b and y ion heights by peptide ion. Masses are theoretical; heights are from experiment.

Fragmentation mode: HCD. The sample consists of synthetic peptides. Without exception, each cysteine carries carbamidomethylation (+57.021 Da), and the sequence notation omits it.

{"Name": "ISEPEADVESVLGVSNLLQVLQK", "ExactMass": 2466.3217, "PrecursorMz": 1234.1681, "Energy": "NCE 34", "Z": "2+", "peakList": [[147.113, 122, "y1"], [201.123, 138, "b2"], [275.171, 188, "y2"], [330.166, 68, "b3"], [388.255, 442, "y3"], [487.324, 448, "y4"], [615.382, 505, "y5"], [728.466, 310, "y6"], [742.325, 151, "b7"], [841.394, 125, "b8"], [841.551, 177, "y7"], [955.594, 222, "y8"], [1042.625, 637, "y9"], [1141.694, 204, "y10"], [1198.715, 1000, "y11"], [1311.799, 689, "y12"], [1410.868, 187, "y13"], [1497.900, 308, "y14"], [1626.943, 271, "y15"], [1841.038, 111, "y17"]]}

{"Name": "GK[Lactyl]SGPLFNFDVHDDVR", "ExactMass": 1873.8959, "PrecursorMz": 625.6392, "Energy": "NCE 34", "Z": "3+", "peakList": [[175.119, 194, "y1"], [258.145, 475, "b2"], [274.187, 1000, "y2"], [321.154, 80, "y5^2"], [345.177, 238, "b3"], [370.688, 33, "y6^2"], [389.214, 125, "y3"], [437.227, 16, "b8^2"], [501.736, 41, "y8^2"], [504.241, 130, "y4"], [558.757, 60, "y9^2"], [632.291, 123, "y10^2"], [641.300, 305, "y5"], [688.833, 31, "y11^2"], [737.360, 95, "y12^2"], [740.369, 307, "y6"], [765.870, 60, "y13^2"], [809.386, 43, "y14^2"], [855.396, 316, "y7"], [1002.464, 308, "y8"], [1116.507, 523, "y9"], [1263.575, 427, "y10"], [1376.659, 101, "y11"]]}

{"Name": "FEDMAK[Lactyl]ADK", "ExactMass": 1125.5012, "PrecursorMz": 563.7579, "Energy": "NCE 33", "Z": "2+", "peakList": [[147.113, 372, "y1"], [262.140, 129, "y2"], [277.118, 218, "b2"], [333.177, 255, "y3"], [368.189, 18, "y6^2"], [392.145, 242, "b3"], [533.293, 250, "y4"], [604.330, 322, "y5"], [735.371, 257, "y6"], [850.398, 1000, "y7"], [979.440, 406, "y8"]]}

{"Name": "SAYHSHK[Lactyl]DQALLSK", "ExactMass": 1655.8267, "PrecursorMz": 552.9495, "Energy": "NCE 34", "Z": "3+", "peakList": [[147.113, 469, "y1"], [159.076, 284, "b2"], [234.145, 853, "y2"], [342.148, 40, "b6^2"], [347.229, 350, "y3"], [442.206, 107, "b7^2"], [459.199, 118, "b4"], [460.313, 186, "y4"], [487.779, 56, "y8^2"], [499.720, 331, "b8^2"], [531.350, 196, "y5"], [546.231, 73, "b5"], [556.309, 97, "y9^2"], [563.749, 670, "b9^2"], [599.268, 1000, "b10^2"], [599.825, 291, "y10^2"], [655.810, 184, "b11^2"], [659.409, 147, "y6"], [668.354, 287, "y11^2"], [683.290, 121, "b6"], [749.886, 271, "y12^2"], [774.436, 310, "y7"], [785.405, 67, "y13^2"], [883.406, 54, "b7"], [974.552, 233, "y8"], [998.433, 98, "b8"], [1111.611, 159, "y9"], [1126.491, 33, "b9"], [1197.528, 89, "b10"], [1198.643, 124, "y10"], [1310.612, 52, "b11"]]}

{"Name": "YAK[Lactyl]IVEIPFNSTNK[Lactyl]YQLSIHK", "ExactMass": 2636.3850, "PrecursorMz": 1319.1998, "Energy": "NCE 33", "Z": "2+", "peakList": [[147.113, 22, "y1"], [235.108, 28, "b2"], [284.172, 73, "y2"], [435.224, 1000, "b3"], [484.288, 56, "y4"], [548.308, 188, "b4"], [597.372, 34, "y5"], [647.376, 87, "b5"], [725.430, 32, "y6"], [776.419, 120, "b6"], [874.952, 31, "y14^2"], [888.494, 71, "y7"], [889.503, 50, "b7"], [1088.610, 47, "y8"], [1303.700, 44, "y10"], [1504.775, 33, "y12"], [1748.897, 506, "y14"], [1749.906, 454, "b14"], [1991.023, 54, "y16"]]}